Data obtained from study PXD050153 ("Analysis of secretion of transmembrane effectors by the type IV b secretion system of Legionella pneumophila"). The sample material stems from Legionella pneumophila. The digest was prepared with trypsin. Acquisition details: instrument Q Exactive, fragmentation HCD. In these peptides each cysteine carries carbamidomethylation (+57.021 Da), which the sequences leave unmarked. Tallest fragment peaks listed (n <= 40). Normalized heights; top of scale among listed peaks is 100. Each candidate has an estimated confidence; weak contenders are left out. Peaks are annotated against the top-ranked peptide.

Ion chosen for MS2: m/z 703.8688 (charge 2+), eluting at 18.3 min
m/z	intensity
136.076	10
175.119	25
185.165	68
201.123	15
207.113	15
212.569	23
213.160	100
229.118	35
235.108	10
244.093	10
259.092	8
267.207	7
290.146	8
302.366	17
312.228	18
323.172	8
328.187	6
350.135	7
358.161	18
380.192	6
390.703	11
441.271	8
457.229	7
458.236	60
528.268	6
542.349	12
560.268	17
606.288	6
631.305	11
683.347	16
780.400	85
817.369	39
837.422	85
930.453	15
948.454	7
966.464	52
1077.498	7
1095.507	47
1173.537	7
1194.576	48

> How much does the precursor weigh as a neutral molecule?
1405.723 Da; that is (m/z − 1.00728) times 2.

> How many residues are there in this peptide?
Number of residues: 13.

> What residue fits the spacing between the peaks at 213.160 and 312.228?
The spacing of 99.068 matches valine (V), whose residue mass is 99.068.

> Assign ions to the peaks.
ion	m/z
y1	175.119
a2	185.165
int(VE-CO)	201.123
b2	213.160
int(VE)	229.118
int(EE)	259.092
y2	290.146
b3	312.228
int(PPQ)	323.172
int(VVE)	328.187
int(VEE)	358.161
int(GPPQ)	380.192
y7^2+	390.703
b4	441.271
int(VVEE)	457.229
y4	458.236
int(PPQPAD)	606.288
y6	683.347
y7	780.400
y8	837.422
y9-H2O	948.454
y9	966.464
y10-H2O	1077.498
y10	1095.507
y11	1194.576

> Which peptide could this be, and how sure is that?
1. IVVEEGPPQPADR [99%]

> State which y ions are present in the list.
y1, y2, y4, y6, y7, y8, y9, y10 and y11.